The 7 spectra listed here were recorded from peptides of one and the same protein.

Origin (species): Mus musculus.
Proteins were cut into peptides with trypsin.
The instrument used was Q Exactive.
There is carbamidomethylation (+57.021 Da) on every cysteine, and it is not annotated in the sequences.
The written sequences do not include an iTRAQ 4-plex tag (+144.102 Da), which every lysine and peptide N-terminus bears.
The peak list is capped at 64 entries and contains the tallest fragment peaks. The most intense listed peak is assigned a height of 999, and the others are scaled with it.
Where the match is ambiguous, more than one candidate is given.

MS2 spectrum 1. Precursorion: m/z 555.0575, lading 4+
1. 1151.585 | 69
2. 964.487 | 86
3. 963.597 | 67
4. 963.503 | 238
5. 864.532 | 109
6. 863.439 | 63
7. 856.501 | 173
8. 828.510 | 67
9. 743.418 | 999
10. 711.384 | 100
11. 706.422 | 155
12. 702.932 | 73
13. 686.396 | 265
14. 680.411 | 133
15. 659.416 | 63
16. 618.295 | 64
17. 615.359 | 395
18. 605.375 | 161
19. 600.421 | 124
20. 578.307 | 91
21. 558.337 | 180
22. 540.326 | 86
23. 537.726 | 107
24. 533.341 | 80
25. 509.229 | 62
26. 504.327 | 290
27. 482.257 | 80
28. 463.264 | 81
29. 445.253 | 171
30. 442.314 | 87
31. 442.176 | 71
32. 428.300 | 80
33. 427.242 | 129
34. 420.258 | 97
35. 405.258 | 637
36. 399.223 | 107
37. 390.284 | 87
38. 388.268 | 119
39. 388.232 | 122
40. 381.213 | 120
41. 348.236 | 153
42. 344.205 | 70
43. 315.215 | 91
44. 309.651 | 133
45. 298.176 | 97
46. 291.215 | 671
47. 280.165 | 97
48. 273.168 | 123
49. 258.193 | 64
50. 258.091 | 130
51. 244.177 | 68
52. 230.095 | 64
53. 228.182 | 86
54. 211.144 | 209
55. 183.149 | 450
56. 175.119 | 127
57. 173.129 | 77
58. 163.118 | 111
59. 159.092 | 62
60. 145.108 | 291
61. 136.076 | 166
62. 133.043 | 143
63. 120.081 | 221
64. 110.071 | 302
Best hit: QATLGAGLPISTPCTTVNK
How sure: 99%
Labelled peaks: 133.04 -> imm(C(cam)); 145.11 -> cleaved tag; 183.15 -> int. LP-CO; 211.14 -> int. LP; 230.10 -> int. PC-CO; 258.09 -> int. PC; 273.17 -> b1; 280.17 -> int. PIS-H2O; 291.22 -> y1; 298.18 -> int. PIS; 344.21 -> b2; 388.23 -> y2-NH3; 399.22 -> int. PIST; 405.26 -> y2; 427.24 -> b3-H2O; 445.25 -> b3; 482.26 -> y7²⁺; 504.33 -> y3; 540.33 -> b4-H2O; 558.34 -> b4; 605.38 -> y4; 615.36 -> b5; 686.40 -> b6; 706.42 -> y5; 743.42 -> b7; 828.51 -> a8; 856.50 -> b8; 963.50 -> y7; 1151.59 -> y9

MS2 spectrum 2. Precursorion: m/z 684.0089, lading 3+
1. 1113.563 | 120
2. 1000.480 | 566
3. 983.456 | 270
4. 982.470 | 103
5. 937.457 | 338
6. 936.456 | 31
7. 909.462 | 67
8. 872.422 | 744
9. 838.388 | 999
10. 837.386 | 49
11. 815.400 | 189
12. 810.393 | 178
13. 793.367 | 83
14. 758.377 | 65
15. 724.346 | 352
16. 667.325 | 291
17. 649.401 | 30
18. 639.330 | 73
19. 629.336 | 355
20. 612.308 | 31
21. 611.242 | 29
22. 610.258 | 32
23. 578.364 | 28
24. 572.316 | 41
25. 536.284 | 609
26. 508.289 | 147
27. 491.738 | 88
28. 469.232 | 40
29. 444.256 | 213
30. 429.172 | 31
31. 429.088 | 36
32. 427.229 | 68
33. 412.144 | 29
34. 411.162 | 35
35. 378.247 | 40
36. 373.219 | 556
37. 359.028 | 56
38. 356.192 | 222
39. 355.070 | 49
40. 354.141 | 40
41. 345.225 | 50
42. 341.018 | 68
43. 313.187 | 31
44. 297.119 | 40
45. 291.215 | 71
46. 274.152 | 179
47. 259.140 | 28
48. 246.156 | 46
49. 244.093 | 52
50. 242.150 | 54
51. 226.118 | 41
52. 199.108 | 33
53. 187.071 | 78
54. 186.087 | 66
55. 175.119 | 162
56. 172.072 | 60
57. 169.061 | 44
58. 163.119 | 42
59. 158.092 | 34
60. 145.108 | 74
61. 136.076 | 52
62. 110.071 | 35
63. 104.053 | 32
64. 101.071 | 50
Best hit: EVYMGNVIQGGEGQAPTR
How sure: 99%
Labelled peaks: 101.07 -> imm(Q); 104.05 -> imm(M); 136.08 -> imm(Y); 145.11 -> cleaved tag; 158.09 -> y1-NH3; 169.06 -> int. GE-H2O; 172.07 -> int. GN; 175.12 -> y1; 186.09 -> int. QG; 187.07 -> int. GE; 199.11 -> int. PT; 242.15 -> int. IQ; 244.09 -> int. GGE; 246.16 -> a1; 259.14 -> y2-NH3; 274.15 -> b1; 345.23 -> a2; 356.19 -> y3-NH3; 373.22 -> b2; 427.23 -> y4-NH3; 444.26 -> y4; 491.74 -> y10-H2O²⁺; 508.29 -> a3; 536.28 -> b3; 572.32 -> y5; 612.31 -> y6-NH3; 629.34 -> y6; 639.33 -> a4; 667.33 -> b4; 724.35 -> b5; 758.38 -> y7; 810.39 -> a6; 815.40 -> y8; 838.39 -> b6; 872.42 -> y9; 909.46 -> a7; 937.46 -> b7; 982.47 -> y10-H2O; 983.46 -> y10-NH3; 1000.48 -> y10; 1113.56 -> y11

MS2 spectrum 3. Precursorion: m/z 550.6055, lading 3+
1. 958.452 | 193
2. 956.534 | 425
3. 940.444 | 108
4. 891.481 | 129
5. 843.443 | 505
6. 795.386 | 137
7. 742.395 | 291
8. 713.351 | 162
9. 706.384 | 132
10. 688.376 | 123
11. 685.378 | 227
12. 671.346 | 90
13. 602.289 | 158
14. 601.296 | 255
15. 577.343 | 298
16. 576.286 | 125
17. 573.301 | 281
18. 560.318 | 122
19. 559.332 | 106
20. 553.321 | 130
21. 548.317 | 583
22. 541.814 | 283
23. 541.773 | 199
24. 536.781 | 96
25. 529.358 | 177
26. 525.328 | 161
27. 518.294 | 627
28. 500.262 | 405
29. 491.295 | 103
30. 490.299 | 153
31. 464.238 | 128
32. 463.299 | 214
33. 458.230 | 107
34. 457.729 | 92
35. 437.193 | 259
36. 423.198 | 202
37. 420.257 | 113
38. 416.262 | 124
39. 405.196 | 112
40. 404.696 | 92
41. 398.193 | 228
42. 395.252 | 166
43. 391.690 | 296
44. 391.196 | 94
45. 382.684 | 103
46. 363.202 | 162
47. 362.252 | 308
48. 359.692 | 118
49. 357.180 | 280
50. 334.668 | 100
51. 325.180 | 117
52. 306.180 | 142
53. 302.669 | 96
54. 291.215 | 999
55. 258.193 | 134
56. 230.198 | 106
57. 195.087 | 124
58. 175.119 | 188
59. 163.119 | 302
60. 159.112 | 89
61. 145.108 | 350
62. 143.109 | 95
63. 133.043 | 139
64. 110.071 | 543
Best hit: IHM(ox)GNCAENTAK
How sure: 99%
Labelled peaks: 110.07 -> imm(H); 133.04 -> imm(C(cam)); 145.11 -> cleaved tag; 230.20 -> a1; 258.19 -> b1; 291.22 -> y1; 357.18 -> b5²⁺; 362.25 -> y2; 395.25 -> b2; 437.19 -> b6²⁺; 463.30 -> y3; 559.33 -> y4-H2O; 560.32 -> y4-NH3; 577.34 -> y4; 688.38 -> y5-H2O; 706.38 -> y5; 713.35 -> b5

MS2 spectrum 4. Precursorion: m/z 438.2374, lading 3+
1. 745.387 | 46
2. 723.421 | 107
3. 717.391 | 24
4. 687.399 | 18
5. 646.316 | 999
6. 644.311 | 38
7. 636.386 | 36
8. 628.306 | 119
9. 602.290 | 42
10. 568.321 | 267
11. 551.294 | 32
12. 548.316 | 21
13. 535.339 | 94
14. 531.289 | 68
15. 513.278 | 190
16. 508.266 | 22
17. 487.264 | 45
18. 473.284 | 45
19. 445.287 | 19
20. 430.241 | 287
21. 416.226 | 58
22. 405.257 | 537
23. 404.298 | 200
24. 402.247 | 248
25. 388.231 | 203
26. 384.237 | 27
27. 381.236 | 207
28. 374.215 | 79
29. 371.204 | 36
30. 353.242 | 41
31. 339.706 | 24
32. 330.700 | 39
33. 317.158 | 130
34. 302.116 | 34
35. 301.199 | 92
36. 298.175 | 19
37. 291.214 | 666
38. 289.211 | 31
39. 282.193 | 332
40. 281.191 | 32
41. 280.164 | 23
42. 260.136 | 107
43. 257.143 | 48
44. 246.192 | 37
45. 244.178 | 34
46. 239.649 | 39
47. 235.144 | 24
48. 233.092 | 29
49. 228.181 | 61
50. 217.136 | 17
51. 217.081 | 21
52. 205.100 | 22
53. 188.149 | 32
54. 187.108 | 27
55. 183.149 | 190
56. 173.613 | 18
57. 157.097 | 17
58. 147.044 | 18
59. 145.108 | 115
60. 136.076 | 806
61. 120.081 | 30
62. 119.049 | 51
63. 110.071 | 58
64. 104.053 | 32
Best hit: DGLTDVYNK
How sure: 99%
Labelled peaks: 136.08 -> imm(Y); 145.11 -> cleaved tag; 217.08 -> int. TD; 260.14 -> b1; 291.21 -> y1; 317.16 -> b2; 388.23 -> y2-NH3; 402.25 -> a3; 405.26 -> y2; 430.24 -> b3; 513.28 -> b4-H2O; 531.29 -> b4; 551.29 -> y3-NH3; 568.32 -> y3; 628.31 -> b5-H2O; 646.32 -> b5; 717.39 -> a6; 745.39 -> b6

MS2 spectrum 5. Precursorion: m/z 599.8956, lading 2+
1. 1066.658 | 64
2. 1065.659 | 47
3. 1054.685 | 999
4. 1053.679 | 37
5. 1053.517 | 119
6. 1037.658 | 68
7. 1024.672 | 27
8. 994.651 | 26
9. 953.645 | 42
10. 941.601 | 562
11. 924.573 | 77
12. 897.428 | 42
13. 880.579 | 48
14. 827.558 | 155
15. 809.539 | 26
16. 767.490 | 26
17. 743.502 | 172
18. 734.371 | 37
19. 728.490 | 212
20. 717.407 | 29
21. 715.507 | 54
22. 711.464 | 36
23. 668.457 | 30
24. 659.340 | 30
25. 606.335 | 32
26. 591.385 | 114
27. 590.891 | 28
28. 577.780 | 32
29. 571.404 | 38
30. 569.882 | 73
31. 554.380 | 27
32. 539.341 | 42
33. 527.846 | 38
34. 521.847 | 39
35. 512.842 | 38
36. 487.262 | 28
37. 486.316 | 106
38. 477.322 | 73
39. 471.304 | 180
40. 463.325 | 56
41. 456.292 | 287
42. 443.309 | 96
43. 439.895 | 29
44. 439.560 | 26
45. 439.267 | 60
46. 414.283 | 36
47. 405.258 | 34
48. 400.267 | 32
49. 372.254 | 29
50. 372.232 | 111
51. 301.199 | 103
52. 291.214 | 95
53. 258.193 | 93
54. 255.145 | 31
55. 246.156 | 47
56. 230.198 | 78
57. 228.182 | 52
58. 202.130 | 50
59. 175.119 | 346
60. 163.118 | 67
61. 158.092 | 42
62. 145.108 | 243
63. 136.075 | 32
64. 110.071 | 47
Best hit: LNVKPLAR
How sure: 99%
Labelled peaks: 145.11 -> cleaved tag; 158.09 -> y1-NH3; 175.12 -> y1; 230.20 -> a1; 246.16 -> y2; 258.19 -> b1; 372.23 -> b2; 372.25 -> b4²⁺; 414.28 -> y6²⁺; 439.27 -> y4-NH3; 443.31 -> a3; 456.29 -> y4; 471.30 -> b3; 477.32 -> b6²⁺; 486.32 -> int. NVK; 512.84 -> b7²⁺; 554.38 -> int. KPLA; 590.89 -> precursor-H2O²⁺; 591.39 -> precursor-NH3²⁺; 711.46 -> y5-NH3; 715.51 -> a4; 728.49 -> y5; 743.50 -> b4; 827.56 -> y6; 924.57 -> y7-NH3; 941.60 -> y7; 953.65 -> b6; 1024.67 -> b7

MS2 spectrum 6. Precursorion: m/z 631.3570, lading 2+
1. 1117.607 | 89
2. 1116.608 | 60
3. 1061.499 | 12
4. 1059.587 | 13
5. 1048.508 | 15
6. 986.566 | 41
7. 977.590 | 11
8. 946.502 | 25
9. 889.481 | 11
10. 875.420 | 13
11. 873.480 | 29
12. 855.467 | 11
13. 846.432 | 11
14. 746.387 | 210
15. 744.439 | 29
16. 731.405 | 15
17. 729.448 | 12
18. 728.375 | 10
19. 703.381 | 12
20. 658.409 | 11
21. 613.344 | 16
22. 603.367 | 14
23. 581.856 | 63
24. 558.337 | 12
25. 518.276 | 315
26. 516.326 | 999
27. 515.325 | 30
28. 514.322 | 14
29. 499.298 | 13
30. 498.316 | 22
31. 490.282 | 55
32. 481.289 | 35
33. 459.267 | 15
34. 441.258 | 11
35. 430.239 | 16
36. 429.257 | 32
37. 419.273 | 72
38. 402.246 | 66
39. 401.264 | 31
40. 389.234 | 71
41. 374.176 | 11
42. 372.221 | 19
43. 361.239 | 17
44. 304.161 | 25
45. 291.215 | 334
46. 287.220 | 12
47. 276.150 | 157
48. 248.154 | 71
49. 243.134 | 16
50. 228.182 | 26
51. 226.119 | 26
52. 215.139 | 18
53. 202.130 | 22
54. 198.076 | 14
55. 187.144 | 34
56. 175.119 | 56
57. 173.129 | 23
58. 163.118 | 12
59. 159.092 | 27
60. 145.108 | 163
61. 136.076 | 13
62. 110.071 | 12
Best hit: MLEIDPQK
How sure: 99%
Labelled peaks: 145.11 -> cleaved tag; 215.14 -> int. LE-CO; 226.12 -> int. PQ; 243.13 -> int. LE; 248.15 -> a1; 276.15 -> b1; 291.22 -> y1; 361.24 -> a2; 389.23 -> b2; 401.26 -> y2-H2O; 402.25 -> y2-NH3; 419.27 -> y2; 490.28 -> a3; 498.32 -> y3-H2O; 499.30 -> y3-NH3; 516.33 -> y3; 518.28 -> b3; 613.34 -> b4-H2O; 728.38 -> b5-H2O; 744.44 -> y5; 746.39 -> b5; 855.47 -> y6-H2O; 873.48 -> y6; 986.57 -> y7

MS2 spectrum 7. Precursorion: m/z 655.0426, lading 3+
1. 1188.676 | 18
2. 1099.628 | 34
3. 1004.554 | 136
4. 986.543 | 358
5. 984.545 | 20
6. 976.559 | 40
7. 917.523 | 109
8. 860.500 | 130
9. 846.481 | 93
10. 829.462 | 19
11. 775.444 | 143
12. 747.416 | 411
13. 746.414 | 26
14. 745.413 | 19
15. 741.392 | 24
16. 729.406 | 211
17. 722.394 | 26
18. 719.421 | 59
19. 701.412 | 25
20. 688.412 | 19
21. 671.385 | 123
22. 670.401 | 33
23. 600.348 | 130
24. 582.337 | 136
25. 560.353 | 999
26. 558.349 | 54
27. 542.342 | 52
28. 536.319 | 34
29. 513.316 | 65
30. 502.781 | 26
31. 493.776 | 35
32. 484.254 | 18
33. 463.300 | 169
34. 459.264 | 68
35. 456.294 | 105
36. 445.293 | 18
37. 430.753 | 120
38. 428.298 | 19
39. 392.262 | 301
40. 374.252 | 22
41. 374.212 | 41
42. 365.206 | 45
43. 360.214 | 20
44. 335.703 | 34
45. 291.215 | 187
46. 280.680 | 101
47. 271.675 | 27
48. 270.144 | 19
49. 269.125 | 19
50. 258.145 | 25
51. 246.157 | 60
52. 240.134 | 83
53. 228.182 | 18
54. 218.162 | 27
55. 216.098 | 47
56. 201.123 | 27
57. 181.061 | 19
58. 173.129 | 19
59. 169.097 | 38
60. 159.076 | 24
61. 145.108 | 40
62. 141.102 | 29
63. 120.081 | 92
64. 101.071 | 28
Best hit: TPIGSFLGSLASQPATK
How sure: 99%
Labelled peaks: 101.07 -> imm(Q); 120.08 -> imm(F); 141.10 -> int. PA-CO; 145.11 -> cleaved tag; 159.08 -> int. AS; 169.10 -> int. PA; 173.13 -> int. SL-CO; 201.12 -> int. SL; 216.10 -> int. SQ; 218.16 -> a1; 240.13 -> int. IGS-H2O; 246.16 -> b1; 258.15 -> int. IGS; 270.14 -> int. PAT; 271.68 -> y4-H2O²⁺; 280.68 -> y4²⁺; 291.22 -> y1; 335.70 -> y5-H2O²⁺; 374.25 -> y2-H2O; 392.26 -> y2; 428.30 -> a3; 445.29 -> y3-H2O; 456.29 -> b3; 463.30 -> y3; 513.32 -> b4; 542.34 -> y4-H2O; 560.35 -> y4; 582.34 -> b5-H2O; 600.35 -> b5; 670.40 -> y5-H2O; 671.39 -> y5-NH3; 688.41 -> y5; 719.42 -> a6; 729.41 -> b6-H2O; 745.41 -> y14-H2O²⁺; 747.42 -> b6; 775.44 -> y6; 829.46 -> y7-NH3; 846.48 -> y7; 860.50 -> b7; 917.52 -> b8; 976.56 -> a9; 986.54 -> b9-H2O; 1004.55 -> b9; 1099.63 -> b10-H2O; 1188.68 -> b11

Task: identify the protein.
Acetyl-CoA acetyltransferase, mitochondrial (Acat1, Q8QZT1).

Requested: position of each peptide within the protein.
TPIGSFLGSLASQPATK (47-63), EVYMGNVIQGGEGQAPTR (85-102), QATLGAGLPISTPCTTVNK (103-121), DGLTDVYNK (179-187), IHMGNCAENTAK (188-199), LNVKPLAR (301-308), MLEIDPQK (363-370).

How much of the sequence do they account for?
91 of its 424 residues (21%).